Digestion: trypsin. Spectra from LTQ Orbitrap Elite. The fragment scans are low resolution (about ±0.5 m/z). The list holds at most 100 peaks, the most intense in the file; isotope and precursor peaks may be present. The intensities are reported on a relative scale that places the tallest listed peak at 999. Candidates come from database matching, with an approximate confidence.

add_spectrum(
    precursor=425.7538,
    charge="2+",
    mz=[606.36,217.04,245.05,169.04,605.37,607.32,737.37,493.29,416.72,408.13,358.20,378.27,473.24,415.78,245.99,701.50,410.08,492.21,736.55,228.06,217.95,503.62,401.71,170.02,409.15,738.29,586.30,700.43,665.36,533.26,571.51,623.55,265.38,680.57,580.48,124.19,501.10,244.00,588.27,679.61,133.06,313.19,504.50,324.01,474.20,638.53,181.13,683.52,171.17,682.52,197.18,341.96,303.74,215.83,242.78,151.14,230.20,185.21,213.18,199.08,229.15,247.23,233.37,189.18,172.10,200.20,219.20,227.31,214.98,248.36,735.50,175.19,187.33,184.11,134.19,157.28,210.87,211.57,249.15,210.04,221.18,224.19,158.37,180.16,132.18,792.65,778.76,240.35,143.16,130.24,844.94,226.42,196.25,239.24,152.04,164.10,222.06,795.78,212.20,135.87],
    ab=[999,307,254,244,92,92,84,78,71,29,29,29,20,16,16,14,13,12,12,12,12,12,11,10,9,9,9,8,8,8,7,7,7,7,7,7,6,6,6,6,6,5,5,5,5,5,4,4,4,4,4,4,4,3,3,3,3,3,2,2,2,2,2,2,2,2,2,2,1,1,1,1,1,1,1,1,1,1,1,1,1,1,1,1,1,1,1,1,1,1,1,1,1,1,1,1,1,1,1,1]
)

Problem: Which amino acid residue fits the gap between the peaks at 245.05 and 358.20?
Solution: That is a gap of 113.15, so it matches leucine or isoleucine (L/I) (residue mass 113.08).

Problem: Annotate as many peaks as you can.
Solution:
ion	m/z
a2	217.04
b2	245.05
b3	358.20
y3	378.27
parent-H2O++	416.72
y4	493.29
y5	606.36
y5 M+1	607.32
y6	737.37
y6 M+1	738.29

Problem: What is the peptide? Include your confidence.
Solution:
1) LMLDLNK(+4), probability 99%

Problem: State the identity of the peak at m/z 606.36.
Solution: m/z 606.36 is identified as y5, representing the last 5 residues (LDLNK), charge 1+.

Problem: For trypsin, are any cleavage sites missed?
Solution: Zero.